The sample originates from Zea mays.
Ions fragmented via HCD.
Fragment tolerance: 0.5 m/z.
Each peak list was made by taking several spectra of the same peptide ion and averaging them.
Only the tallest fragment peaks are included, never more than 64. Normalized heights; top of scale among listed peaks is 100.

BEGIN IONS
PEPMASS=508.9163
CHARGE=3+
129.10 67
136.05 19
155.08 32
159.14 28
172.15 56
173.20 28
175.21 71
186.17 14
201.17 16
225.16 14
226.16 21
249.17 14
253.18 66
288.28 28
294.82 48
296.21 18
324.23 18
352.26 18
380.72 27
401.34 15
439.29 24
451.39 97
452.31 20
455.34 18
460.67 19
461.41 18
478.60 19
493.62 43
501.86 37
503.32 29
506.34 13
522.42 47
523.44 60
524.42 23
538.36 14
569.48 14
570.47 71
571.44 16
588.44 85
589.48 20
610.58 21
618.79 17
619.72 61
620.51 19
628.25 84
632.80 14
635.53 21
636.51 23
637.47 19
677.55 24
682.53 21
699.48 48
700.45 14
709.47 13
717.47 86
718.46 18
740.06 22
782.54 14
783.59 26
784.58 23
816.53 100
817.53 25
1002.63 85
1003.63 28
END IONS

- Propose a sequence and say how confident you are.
  GNVDHWVEHYLR
Conf.: 99%
Alternative assignments: -

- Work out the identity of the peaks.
  159.14 is W immonium | 172.15 is b2 | 175.21 is y1 | 253.18 is b3-H2O | 288.28 is y2 | 294.82 is y4^2 | 451.39 is y3 | 452.31 is y3 isotope | 501.86 is y7^2 | 503.32 is parent-H2O^3 | 506.34 is b5-NH3 | 523.44 is b5 | 524.42 is b5 isotope | 570.47 is y8^2 | 588.44 is y4 | 589.48 is y4 isotope | 610.58 is b10-H2O^2 | 619.72 is b10^2 | 628.25 is y9^2 | 677.55 is y10^2 | 709.47 is b6 | 717.47 is y5 | 718.46 is y5 isotope | 816.53 is y6 | 817.53 is y6 isotope | 1002.63 is y7 | 1003.63 is y7 isotope

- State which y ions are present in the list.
  y1, y2, y3, y4, y5, y6, y7, y8, y9 and y10.

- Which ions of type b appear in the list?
  b2, b5, b6 and b10.

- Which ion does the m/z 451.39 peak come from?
  Identity of m/z 451.39: y3 - the last 3 residues (YLR), charge 1+.

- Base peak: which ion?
  That peak, m/z 816.53, is y6: the last 6 residues (VEHYLR), charge 1+.